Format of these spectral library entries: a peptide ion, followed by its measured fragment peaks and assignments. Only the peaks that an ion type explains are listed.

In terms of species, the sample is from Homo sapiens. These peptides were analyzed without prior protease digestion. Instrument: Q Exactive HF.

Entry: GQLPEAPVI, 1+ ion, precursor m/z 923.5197
* {70.0656, 523} imm P
* {72.0814, 115} imm V
* {84.0449, 80} imm E-H2O
* {86.0969, 124} imm L/I
* {101.0714, 44} imm Q
* {186.0871, 558} b(2)
* {231.1699, 85} y(2)
* {268.1651, 146} internal-APV
* {298.1392, 999} internal-PEA
* {299.1711, 110} b(3)
* {322.1765, 32} internal-LPE-H2O
* {328.2224, 704} y(3)
* {340.1874, 76} internal-LPE
* {379.1954, 45} b(4)-NH3
* {395.1894, 41} internal-PEAP
* {399.2597, 228} y(4)
* {411.2237, 77} internal-LPEA
* {494.2614, 134} internal-PEAPV
* {525.2628, 32} b(5)
* {568.3074, 241} a(6)
* {578.2899, 60} b(6)-H2O
* {596.3088, 121} b(6)
* {607.3417, 48} y(6)-H2O
* {625.3550, 211} y(6)
* {738.4392, 41} y(7)
Assignment confidence: near certain